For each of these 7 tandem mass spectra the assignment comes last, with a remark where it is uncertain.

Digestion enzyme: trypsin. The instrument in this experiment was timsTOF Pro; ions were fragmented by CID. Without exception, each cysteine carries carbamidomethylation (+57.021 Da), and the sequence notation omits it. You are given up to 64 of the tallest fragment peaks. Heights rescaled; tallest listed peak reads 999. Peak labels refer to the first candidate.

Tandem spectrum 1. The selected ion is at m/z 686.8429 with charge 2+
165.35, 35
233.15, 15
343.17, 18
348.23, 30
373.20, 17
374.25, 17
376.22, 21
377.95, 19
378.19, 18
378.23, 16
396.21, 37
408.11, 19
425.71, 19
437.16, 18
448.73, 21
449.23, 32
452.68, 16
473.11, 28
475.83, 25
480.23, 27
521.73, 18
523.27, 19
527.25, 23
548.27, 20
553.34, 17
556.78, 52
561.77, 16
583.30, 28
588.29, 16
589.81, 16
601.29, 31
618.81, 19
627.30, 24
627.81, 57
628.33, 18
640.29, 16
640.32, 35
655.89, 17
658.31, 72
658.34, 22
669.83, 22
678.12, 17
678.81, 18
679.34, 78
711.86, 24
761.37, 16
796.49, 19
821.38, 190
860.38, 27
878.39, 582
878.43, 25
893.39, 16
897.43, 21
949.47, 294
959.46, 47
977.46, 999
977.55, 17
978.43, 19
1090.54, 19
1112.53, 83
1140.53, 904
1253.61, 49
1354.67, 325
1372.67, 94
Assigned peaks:
* 233.15 = y(2)
* 396.21 = y(3)
* 601.29 = b(5)
* 658.31 = b(6)
* 821.38 = b(7)
* 878.39 = b(8)
* 977.46 = b(9)
* 1140.53 = b(10)
* 1253.61 = b(11)
* 640.29 = b(6)-H2O
* 860.38 = b(8)-H2O
* 959.46 = b(9)-H2O
* 480.23 = b(9)-H2O++
* 561.77 = b(10)-H2O++
* 949.47 = a(9)
* 1112.53 = a(10)
* 1372.67 = prec
* 376.22 = int. VYL
Peptide: RTVDEGYGVYLT, probability 99%

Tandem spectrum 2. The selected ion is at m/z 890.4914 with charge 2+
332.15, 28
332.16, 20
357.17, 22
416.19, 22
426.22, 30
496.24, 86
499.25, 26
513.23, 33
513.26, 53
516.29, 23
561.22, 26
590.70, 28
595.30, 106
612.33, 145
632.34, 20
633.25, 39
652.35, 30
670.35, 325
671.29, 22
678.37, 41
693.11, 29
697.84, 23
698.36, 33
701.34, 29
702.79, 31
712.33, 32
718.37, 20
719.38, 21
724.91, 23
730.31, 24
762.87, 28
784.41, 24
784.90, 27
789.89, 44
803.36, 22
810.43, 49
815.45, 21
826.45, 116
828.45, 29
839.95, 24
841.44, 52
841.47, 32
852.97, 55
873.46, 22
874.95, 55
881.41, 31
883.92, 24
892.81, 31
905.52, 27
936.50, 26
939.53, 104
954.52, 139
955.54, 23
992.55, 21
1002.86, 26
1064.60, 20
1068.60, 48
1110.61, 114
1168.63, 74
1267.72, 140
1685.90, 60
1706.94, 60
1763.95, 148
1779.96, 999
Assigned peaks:
* 670.35 = y(6)
* 826.45 = y(7)
* 939.53 = y(8)
* 1168.63 = y(10)
* 1267.72 = y(11)
* 784.41 = y(14)++
* 513.26 = b(5)
* 612.33 = b(6)
* 841.44 = b(8)
* 954.52 = b(9)
* 1110.61 = b(10)
* 724.91 = b(13)++
* 852.97 = b(15)++
* 496.24 = b(5)-NH3
* 595.30 = b(6)-NH3
* 1779.96 = prec
Peptide: VLDNAVTQIRPLQQQG, probability 99%

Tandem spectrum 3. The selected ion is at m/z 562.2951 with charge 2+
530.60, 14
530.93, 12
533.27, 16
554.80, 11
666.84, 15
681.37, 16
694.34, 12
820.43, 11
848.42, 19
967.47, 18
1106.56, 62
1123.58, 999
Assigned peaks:
* 967.47 = y(9)
* 848.42 = b(8)
* 820.43 = a(8)
Peptide: RTADVSAFTR, probability 60%

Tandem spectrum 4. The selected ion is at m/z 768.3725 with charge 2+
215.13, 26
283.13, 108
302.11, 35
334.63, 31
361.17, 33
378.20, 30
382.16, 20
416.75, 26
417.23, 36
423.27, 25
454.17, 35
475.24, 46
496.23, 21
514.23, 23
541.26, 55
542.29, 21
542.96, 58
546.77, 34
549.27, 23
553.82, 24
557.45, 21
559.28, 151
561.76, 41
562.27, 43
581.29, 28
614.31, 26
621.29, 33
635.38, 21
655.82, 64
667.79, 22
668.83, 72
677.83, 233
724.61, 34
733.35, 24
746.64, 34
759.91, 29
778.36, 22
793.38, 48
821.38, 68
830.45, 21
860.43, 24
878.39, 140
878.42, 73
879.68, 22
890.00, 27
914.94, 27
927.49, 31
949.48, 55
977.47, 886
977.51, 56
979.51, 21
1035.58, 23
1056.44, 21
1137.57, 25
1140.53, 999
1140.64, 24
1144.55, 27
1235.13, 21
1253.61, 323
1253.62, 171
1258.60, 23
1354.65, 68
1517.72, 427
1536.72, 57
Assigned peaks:
* 283.13 = y(2)
* 559.28 = y(4)
* 878.42 = y(7)
* 821.38 = b(7)
* 878.39 = b(8)
* 977.47 = b(9)
* 1140.53 = b(10)
* 1253.62 = b(11)
* 1354.65 = b(12)
* 677.83 = b(12)++
* 378.20 = y(3)-H2O
* 541.26 = y(4)-H2O
* 860.43 = y(7)-H2O
* 561.76 = b(10)-H2O++
* 562.27 = b(10)-NH3++
* 668.83 = b(12)-H2O++
* 793.38 = a(7)
Peptide: RTVDEGYGVYLTY, probability 99%

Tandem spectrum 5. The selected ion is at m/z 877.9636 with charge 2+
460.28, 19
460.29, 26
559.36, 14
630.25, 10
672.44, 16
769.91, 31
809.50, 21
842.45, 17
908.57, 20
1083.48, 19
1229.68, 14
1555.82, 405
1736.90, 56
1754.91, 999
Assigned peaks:
* 460.29 = y(4)
* 559.36 = y(5)
* 672.44 = y(6)
* 809.50 = y(7)
* 908.57 = y(8)
* 1229.68 = y(11)
* 1555.82 = y(14)
* 842.45 = y(15)++
* 1083.48 = b(10)
* 769.91 = y(14)-NH3++
* 1754.91 = prec
Peptide: AQPNDSSFVHLVTALR, probability 99%

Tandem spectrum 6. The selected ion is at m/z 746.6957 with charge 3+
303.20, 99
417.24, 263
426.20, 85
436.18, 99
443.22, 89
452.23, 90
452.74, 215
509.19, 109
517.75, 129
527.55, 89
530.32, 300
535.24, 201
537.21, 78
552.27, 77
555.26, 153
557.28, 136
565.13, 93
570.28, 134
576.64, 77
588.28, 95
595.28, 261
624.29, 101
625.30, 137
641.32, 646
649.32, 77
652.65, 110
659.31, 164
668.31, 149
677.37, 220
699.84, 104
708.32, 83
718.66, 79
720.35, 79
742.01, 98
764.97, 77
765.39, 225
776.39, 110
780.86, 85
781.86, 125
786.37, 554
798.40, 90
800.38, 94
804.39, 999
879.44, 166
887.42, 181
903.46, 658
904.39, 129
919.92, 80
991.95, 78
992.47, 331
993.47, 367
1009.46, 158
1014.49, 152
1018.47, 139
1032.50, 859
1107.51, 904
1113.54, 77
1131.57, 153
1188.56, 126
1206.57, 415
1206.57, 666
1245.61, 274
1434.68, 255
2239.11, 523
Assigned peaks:
* 303.20 = y(3)
* 417.24 = y(4)
* 530.32 = y(5)
* 677.37 = y(6)
* 993.47 = y(9)
* 1107.51 = y(10)
* 1206.57 = y(11)
* 668.31 = y(12)++
* 1434.68 = y(13)
* 570.28 = b(6)
* 641.32 = b(7)
* 804.39 = b(8)
* 903.46 = b(9)
* 1032.50 = b(10)
* 1131.57 = b(11)
* 1245.61 = b(12)
* 1188.56 = y(11)-H2O
* 595.28 = y(11)-NH3++
* 659.31 = y(12)-H2O++
* 1018.47 = y(19)-NH3++
* 552.27 = b(6)-H2O
* 624.29 = b(7)-NH3
* 786.37 = b(8)-H2O
* 1014.49 = b(10)-H2O
* 1113.54 = b(11)-H2O
* 776.39 = a(8)
Peptide: QGPTSVAYVEVNN[Deamidated]NSM[Oxidation]LNVGK, probability 40% or QGPTSVAYVEVNNN[Deamidated]SM[Oxidation]LNVGK, probability 35% or QGPTSVAYVEVN[Deamidated]NNSM[Oxidation]LNVGK, probability 5%
The peaks do not settle the modification site.

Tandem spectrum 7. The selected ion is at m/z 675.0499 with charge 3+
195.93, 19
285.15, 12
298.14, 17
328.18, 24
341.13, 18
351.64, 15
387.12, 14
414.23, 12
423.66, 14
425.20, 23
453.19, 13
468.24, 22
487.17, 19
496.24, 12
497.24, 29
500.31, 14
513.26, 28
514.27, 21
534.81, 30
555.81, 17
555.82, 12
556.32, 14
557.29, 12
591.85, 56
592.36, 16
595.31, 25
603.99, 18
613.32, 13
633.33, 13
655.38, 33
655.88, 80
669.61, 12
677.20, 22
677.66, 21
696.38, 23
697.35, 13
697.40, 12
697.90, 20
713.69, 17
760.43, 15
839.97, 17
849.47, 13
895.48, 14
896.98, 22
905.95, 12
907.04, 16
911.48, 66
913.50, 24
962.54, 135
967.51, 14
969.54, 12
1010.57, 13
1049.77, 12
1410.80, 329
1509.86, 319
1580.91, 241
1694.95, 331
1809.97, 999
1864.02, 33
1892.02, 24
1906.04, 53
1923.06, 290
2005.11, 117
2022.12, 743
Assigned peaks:
* 534.81 = y(9)++
* 655.38 = y(11)++
* 1410.80 = y(12)
* 1509.86 = y(13)
* 1580.91 = y(14)
* 1694.95 = y(15)
* 1809.97 = y(16)
* 603.99 = y(16)+++
* 1923.06 = y(17)
* 513.26 = b(5)
* 555.82 = b(10)++
* 557.29 = y(5)-NH3
* 895.48 = y(8)-NH3
* 896.98 = y(16)-NH3++
* 1906.04 = y(17)-NH3
* 425.20 = b(4)-NH3
* 496.24 = b(5)-NH3
* 595.31 = b(6)-NH3
* 2022.12 = prec
* 655.88 = y(11)++ isotope
Peptide: VLDNAVTQIRPLQQQ[Deamidated]GIK via the M+1 peak, probability 90%